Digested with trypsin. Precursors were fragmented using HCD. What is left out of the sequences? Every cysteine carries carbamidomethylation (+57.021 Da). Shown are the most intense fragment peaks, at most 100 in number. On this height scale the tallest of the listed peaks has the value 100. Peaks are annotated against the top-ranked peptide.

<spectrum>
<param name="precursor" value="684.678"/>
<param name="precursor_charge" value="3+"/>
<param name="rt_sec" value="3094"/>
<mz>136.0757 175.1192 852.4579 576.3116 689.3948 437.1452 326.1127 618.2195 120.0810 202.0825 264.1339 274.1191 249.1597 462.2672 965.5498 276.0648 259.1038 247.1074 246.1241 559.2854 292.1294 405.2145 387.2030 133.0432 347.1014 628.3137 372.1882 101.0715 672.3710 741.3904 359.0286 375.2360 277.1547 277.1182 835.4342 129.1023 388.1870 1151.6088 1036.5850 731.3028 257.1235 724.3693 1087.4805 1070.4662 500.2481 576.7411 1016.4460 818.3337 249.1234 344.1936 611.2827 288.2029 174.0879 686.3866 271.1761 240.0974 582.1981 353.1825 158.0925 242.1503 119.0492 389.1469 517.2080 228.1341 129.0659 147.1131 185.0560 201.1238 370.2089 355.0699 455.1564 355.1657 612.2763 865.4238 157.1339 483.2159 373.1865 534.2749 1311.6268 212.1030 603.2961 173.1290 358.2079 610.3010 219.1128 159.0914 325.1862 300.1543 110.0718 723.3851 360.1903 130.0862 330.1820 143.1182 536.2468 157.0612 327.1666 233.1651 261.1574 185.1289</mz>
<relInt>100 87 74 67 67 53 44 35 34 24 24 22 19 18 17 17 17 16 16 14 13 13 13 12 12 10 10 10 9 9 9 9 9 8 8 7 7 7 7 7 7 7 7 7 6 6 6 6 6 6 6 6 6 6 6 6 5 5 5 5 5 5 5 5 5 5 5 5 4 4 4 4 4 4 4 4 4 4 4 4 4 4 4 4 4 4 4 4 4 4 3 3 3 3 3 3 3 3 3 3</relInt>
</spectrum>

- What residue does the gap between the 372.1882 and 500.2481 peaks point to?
  Difference 128.0599, in line with glutamine (Q) (residue mass 128.0586).

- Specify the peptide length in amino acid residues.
  18 residues.

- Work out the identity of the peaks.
  101.0715 Imm-Q, 133.0432 Imm-C(cam), 136.0757 Imm-Y, 157.1339 AL-CO internal, 158.0925 y1-NH3, 173.1290 SL-CO internal, 174.0879 a2, 175.1192 y1, 185.0560 b2-NH3, 185.1289 AL internal, 201.1238 SL internal, 202.0825 b2, 228.1341 LN internal, 242.1503 IQ internal, 249.1597 LY-CO internal, 257.1235 QQ internal, 259.1038 b3, 271.1761 y2-NH3, 276.0648 CD internal, 277.1547 LY internal, 288.2029 y2, 300.1543 DAL internal, 344.1936 a4, 347.1014 CDA internal, 355.1657 b4-NH3, 358.2079 y3-NH3, 370.2089 IQQ internal, 372.1882 b4, 375.2360 y3, 389.1469 LCD internal, 462.2672 y4, 483.2159 b5-NH3, 500.2481 b5, 517.2080 QLCD internal, 559.2854 y5-NH3, 576.3116 y5, 610.3010 b6-H2O, 611.2827 b6-NH3, 672.3710 y6-NH3, 689.3948 y6, 723.3851 b7-H2O, 724.3693 b7-NH3, 741.3904 b7, 835.4342 y7-NH3, 852.4579 y7, 965.5498 y8, 1016.4460 b9, 1036.5850 y9, 1070.4662 b10-NH3, 1087.4805 b10, 1151.6088 y10, 1311.6268 y11

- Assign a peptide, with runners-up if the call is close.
  NSGIQQLCDALYLNSSLR
Estimated probability: 99%

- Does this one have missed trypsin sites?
  Missed sites: 0.

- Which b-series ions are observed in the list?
  b2, b3, b4, b5, b7, b9 and b10.

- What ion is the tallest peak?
  At m/z 136.0757: Imm-Y, corresponding to the immonium ion of tyrosine.

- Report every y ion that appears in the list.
  y1, y2, y3, y4, y5, y6, y7, y8, y9, y10 and y11.